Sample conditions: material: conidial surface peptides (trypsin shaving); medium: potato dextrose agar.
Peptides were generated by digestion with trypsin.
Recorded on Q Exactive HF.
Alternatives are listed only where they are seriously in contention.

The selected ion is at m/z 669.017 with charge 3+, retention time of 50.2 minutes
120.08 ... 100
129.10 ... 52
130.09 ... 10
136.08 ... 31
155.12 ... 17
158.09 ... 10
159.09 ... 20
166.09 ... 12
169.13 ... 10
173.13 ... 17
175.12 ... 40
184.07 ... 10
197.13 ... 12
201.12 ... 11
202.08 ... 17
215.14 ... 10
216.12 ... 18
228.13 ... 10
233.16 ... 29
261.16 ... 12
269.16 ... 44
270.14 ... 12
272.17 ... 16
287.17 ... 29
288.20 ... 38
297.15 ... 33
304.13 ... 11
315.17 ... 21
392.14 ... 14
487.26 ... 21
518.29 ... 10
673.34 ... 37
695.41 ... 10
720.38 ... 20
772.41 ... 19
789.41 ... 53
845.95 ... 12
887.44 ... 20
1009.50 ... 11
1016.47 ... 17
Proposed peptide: GGSIIPVRSESAMTTTELR (0.90)
Mods: none | Elemental formula: C83H145N25O30S | Matched intensity: 34% | From protein: Probable alpha/beta-glucosidase agdC (agdC, Q4WRH9) | Order not fixed by the main ion series: G1-S3, P6-E10, S11-M13, T16-E17
Fragment annotation:
  158.09 y1-17
  175.12 y1
  184.07 b3-18
  202.08 b3
  287.17 a4
  288.20 y2
  297.15 b4-18
  315.17 b4
  518.29 y4
  720.38 y6
  789.41 y14(2+)
  845.95 y15(2+)
  1009.50 y9